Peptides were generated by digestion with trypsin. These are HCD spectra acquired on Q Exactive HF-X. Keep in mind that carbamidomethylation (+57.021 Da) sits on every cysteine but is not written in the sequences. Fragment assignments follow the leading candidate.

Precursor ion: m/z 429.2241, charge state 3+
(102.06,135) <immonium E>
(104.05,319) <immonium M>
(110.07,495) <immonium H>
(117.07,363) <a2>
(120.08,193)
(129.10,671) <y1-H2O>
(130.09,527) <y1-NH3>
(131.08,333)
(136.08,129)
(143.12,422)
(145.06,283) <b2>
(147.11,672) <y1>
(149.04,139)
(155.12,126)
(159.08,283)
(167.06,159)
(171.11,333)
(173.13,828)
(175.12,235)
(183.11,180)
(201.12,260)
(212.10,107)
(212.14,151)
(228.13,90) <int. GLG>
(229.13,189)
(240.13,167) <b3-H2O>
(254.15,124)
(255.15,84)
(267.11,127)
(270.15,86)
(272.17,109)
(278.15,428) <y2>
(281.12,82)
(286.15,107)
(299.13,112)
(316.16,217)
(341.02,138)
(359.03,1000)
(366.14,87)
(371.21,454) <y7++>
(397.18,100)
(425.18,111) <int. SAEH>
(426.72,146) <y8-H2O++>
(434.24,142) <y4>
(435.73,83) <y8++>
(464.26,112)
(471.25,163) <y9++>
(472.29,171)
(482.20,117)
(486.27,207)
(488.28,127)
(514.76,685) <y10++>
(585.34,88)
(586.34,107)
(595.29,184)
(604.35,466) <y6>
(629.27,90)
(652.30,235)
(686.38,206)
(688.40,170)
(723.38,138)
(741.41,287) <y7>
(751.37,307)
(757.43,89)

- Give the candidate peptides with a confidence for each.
  GSISAEHGLGVMK - 99%

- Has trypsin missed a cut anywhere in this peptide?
  None.